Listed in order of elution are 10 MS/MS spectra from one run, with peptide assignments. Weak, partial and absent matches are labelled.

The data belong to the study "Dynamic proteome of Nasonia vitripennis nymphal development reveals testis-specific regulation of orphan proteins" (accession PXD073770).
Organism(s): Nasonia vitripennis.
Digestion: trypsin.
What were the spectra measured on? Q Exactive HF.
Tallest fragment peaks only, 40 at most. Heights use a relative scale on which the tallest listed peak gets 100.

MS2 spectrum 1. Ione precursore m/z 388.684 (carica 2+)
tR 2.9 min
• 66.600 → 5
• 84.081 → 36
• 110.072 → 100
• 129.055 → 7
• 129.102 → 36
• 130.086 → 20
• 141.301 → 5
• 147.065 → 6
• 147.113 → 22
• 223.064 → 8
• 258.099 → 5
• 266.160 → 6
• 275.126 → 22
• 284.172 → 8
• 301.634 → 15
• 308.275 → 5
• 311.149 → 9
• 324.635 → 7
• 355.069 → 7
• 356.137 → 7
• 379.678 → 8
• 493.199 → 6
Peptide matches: none found
Neutral mass: 775.353 Da

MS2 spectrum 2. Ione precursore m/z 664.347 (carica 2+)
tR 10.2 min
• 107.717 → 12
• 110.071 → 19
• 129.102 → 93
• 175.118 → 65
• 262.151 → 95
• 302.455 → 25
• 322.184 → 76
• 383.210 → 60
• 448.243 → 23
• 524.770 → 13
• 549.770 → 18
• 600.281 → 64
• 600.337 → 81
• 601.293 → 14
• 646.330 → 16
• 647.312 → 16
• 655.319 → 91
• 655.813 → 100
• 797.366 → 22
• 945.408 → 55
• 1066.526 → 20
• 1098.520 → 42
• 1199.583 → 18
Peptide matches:
1) KTSTLYEKDSR (95%)
Mods: none; Neutral mass: 1326.679 Da
Peak identities: {"y1 +R": 175.118, "y2 +S": 262.151, "y6": 797.366, "y9 +STL": 1098.520, "y9(2+)": 549.770, "y10 +T": 1199.583, "b9": 1066.526, "b9-H2O(2+)": 524.770}

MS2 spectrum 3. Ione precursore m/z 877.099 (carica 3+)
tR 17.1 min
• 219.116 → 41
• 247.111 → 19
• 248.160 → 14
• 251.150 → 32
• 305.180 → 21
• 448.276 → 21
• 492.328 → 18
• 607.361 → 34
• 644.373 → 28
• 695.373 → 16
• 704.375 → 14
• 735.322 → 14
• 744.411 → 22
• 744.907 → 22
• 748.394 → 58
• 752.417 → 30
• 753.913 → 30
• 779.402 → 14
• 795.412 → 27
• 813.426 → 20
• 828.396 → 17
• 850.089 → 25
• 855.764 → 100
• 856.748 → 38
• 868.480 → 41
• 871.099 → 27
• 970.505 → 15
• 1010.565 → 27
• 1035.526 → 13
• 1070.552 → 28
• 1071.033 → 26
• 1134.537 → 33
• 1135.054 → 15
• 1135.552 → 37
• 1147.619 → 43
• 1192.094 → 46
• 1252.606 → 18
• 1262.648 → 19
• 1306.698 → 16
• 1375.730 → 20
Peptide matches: no confident match
Neutral mass: 2628.275 Da
A peptide near this m/z would explain some peaks: LHKLDHGPATHVTVTK [z=2] - y2 248.160, b2 251.150, y4 448.276, b4 492.328, b6 744.411, y10 1010.565, y11 1147.619, y12 1262.648, b12 1306.698, y13 1375.730

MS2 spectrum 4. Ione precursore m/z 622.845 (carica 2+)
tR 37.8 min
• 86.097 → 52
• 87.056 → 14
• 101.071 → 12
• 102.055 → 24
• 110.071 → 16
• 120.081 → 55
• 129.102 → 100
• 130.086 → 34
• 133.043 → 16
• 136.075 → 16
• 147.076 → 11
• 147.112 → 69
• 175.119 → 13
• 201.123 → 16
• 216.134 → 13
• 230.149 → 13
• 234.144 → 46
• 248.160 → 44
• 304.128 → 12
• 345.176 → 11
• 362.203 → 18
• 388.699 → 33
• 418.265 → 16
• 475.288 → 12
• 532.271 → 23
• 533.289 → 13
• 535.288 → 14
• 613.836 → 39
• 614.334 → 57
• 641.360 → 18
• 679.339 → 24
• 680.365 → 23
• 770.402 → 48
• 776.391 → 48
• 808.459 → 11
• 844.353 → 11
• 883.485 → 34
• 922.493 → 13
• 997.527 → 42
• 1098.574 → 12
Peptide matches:
1) AQKWQQLQSK (40%)
Neutral mass: 1243.675 Da
Peak identities: {"y1 +K": 147.112, "y2 +S": 234.144, "y3 +Q": 362.203, "y4 +L": 475.288, "b6": 770.402, "b7 +L": 883.485, "b9 +QS": 1098.574, "y1-H2O": 129.102, "y1-NH3": 130.086, "y2-H2O": 216.134, "y3-NH3": 345.176, "parent-H2O(2+)": 613.836, "parent-NH3(2+)": 614.334, "imm L/I": 86.097, "imm Q": 101.071}

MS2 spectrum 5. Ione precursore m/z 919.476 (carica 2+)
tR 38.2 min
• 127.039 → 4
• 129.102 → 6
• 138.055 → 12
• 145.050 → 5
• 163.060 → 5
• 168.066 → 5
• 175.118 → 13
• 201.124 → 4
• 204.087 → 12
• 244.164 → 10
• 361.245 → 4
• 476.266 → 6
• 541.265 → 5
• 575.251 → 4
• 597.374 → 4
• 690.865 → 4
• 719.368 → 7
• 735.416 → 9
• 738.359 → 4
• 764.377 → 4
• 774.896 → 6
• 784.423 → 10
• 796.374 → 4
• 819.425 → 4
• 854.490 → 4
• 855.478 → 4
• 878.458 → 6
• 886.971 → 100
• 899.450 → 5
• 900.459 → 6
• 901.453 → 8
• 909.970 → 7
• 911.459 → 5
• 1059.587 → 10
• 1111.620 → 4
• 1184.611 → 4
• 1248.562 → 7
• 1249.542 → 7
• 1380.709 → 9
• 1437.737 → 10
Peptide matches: no peptide assigned
Neutral mass: 1836.937 Da

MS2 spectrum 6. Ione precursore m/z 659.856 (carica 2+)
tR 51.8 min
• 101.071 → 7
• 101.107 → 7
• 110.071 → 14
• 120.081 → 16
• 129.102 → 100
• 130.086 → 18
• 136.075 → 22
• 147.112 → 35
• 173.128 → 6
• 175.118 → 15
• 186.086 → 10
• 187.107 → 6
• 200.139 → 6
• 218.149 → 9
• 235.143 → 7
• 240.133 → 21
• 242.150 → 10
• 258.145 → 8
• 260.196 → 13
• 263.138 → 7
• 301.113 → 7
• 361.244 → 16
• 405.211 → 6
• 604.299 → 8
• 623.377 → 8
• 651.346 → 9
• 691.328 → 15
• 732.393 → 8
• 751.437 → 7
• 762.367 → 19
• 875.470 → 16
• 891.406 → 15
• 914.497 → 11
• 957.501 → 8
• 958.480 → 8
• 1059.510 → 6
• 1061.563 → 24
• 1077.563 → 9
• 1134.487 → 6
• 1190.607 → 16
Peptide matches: none found
Neutral mass: 1317.697 Da
A peptide near this m/z would explain some peaks: ANDQEASGWWR [z=2] - y1 175.118, b2 186.086, b3 301.113, y4 604.299, y5 691.328, y6 762.367, y7 891.406

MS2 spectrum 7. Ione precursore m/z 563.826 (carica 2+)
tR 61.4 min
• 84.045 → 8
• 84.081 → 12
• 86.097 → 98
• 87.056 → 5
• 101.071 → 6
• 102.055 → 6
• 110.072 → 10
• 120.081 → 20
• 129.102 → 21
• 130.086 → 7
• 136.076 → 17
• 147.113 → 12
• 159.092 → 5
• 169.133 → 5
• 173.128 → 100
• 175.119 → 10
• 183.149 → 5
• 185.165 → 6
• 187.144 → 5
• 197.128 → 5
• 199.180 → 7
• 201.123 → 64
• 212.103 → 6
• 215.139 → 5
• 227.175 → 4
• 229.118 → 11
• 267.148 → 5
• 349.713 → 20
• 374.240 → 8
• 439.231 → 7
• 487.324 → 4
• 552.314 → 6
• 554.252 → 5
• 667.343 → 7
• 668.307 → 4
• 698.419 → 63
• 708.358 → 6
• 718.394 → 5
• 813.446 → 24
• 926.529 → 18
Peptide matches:
1) TVILGEPNVGK (55%)
Neutral mass: 1125.637 Da
Peak identities: {"y1 +K": 147.113, "y8": 813.446, "y9 +I": 926.529, "b2 +TV": 201.123, "y1-H2O": 129.102, "y1-NH3": 130.086, "a2": 173.128, "int(IL-CO)": 199.180, "int(PN)": 212.103, "int(IL)": 227.175, "imm E-H2O": 84.045, "imm K-NH3": 84.081, "imm L/I": 86.097, "imm N": 87.056, "imm E": 102.055}

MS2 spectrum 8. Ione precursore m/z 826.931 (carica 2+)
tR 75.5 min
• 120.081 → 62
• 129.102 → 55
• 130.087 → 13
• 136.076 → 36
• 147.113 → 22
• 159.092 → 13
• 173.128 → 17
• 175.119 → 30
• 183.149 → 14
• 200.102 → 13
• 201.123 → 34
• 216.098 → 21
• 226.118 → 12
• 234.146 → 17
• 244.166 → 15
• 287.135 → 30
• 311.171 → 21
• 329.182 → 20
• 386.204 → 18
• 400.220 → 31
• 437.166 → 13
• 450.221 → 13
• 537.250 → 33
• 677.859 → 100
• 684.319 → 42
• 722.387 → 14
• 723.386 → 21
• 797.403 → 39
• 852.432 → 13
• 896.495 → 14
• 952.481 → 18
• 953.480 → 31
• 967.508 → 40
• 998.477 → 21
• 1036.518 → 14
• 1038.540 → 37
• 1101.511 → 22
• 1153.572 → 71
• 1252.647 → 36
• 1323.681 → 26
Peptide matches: no reliable match
Neutral mass: 1651.847 Da
A peptide near this m/z would explain some peaks: ISQAVDAGIIFSTDSK [z=2] - y1 147.113, b2 201.123, y2 234.146, b3 329.182, b4 400.220, y4 450.221, y5 537.250, y6 684.319, y7 797.403, y9 967.508, y10 1038.540, y11 1153.572, y12 1252.647, y13 1323.681

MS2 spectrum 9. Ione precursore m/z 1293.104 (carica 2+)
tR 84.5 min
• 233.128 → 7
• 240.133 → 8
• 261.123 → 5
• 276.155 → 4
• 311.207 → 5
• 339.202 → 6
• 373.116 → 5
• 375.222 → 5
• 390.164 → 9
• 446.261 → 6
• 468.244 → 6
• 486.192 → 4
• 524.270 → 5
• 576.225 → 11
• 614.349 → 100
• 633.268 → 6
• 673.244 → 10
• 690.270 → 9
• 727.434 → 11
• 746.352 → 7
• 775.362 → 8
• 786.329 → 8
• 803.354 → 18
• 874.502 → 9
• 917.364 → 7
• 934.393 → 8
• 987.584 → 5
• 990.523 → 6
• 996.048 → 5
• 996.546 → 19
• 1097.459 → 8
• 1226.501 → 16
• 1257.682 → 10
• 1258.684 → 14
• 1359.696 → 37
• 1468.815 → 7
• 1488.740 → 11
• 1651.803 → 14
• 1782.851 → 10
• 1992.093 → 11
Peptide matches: none found
Neutral mass: 2584.193 Da

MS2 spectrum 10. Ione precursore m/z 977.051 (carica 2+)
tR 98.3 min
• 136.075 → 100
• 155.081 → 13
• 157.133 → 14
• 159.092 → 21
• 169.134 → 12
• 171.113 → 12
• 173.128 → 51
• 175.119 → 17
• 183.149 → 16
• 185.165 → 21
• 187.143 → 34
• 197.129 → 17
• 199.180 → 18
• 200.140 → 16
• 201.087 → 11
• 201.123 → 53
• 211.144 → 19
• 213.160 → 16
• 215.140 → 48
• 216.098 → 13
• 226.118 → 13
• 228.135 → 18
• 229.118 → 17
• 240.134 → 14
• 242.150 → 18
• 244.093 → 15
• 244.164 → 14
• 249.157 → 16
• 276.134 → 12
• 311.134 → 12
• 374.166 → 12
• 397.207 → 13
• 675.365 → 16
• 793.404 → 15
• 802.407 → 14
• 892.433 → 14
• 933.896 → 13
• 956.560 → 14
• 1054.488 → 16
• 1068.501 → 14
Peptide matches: unassigned
Neutral mass: 1952.087 Da